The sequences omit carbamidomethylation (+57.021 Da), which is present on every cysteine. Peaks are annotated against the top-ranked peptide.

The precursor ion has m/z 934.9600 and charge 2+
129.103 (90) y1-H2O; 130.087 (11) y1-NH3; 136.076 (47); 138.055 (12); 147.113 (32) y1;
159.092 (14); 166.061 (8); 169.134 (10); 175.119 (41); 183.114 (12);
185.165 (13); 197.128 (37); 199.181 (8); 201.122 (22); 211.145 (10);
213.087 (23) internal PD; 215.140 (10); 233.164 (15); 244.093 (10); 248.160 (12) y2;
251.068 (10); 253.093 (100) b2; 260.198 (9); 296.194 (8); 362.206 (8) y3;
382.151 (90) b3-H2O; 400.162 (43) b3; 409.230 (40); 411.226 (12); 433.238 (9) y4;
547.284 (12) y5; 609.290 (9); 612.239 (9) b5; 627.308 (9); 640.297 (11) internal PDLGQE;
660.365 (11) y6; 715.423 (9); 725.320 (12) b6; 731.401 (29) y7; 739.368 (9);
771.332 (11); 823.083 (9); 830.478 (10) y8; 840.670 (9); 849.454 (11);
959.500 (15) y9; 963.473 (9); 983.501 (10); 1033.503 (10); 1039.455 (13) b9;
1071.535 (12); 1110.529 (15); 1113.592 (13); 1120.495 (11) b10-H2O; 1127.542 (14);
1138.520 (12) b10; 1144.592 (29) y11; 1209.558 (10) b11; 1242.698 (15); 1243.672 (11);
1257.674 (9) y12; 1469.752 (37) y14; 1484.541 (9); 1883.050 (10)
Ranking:
- HDFPDLGQEVALNANTK - very high
Elemental formula: C81H125N23O28 | Error: -0.5 ppm | Explained intensity: 54% | From protein: Apolipoprotein B-100 (APOB, P04114) | Species: Homo sapiens | Observed mass: 1867.905 Da

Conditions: The origin of the sample is Homo sapiens. Sample conditions: material: colon mucosa biopsy (sigmoid); clinical group: ulcerative colitis (non-inflamed tissue); method: nanoLC C18, Q Exactive Plus, positive DDA, label-free. Fragment ions were generated by HCD.